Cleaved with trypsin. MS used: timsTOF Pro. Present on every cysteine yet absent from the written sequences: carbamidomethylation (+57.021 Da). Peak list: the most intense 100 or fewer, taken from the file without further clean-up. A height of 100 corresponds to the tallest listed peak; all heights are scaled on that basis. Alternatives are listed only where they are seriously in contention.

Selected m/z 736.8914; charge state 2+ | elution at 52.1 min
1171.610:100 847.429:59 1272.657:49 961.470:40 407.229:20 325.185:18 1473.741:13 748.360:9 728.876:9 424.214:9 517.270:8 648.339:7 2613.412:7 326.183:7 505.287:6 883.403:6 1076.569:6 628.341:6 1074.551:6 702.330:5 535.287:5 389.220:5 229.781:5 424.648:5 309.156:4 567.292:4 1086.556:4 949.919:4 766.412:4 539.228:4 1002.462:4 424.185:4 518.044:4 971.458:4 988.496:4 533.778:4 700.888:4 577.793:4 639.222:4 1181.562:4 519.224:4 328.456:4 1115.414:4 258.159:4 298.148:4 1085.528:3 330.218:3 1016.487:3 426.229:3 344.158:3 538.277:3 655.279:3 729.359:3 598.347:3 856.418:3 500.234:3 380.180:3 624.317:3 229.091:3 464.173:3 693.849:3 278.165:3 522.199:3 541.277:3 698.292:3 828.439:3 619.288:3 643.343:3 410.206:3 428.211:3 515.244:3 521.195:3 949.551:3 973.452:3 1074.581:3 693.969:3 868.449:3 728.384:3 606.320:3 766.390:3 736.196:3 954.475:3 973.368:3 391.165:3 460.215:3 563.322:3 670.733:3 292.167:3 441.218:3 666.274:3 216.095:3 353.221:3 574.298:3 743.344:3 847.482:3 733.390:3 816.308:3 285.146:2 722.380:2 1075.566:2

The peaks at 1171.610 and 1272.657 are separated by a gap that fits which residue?
Observed difference: 101.047. Matching residue: threonine (T). Residue mass: 101.048.

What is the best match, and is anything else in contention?
TVTPINPTNQPYK, 99%

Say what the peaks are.
292.167 y2-H2O, 325.185 internal PIN, 344.158 internal TNQ, 389.220 y3-H2O, 407.229 y3, 424.214 y7++, 535.287 y4, 577.793 y10-NH3++, 728.384 precursor-NH3++, 847.429 y7, 961.470 y8, 1074.551 y9, 1171.610 y10, 1272.657 y11

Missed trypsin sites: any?
There are none.